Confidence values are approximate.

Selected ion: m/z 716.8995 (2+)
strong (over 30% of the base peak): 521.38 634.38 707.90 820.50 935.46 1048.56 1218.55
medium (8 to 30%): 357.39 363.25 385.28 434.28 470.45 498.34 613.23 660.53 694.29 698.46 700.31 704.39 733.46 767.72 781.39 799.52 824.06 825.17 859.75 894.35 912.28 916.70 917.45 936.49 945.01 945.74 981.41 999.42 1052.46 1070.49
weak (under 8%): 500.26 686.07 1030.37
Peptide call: ITGLLDSVISASEK
Reliability: firm
Mods: none; Molecular formula: C62H109N15O23; Calculated mass: 1431.7821 Da; Bond coverage: 10 of 13; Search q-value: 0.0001; Order not fixed by the main ion series: G3-L4, S12-K14
Explained peaks:
- 363.25: y3
- 385.28: b4
- 434.28: y4
- 470.45: a5
- 498.34: b5
- 521.38: y5
- 634.38: y6
- 660.53: y13++
- 700.31: b7
- 707.90: prec-H2O++
- 733.46: y7
- 781.39: b8-H2O
- 799.52: b8
- 820.50: y8
- 935.46: y9
- 936.49: y9 M+1
- 1048.56: y10
- 1070.49: b11
- 1218.55: y12

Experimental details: The study covers Bathymodiolus thermophilus and Bathymodiolus azoricus. The sample: material: gill tissue. Peptides were generated by digestion with trypsin. Fragment tolerance: 0.5 m/z.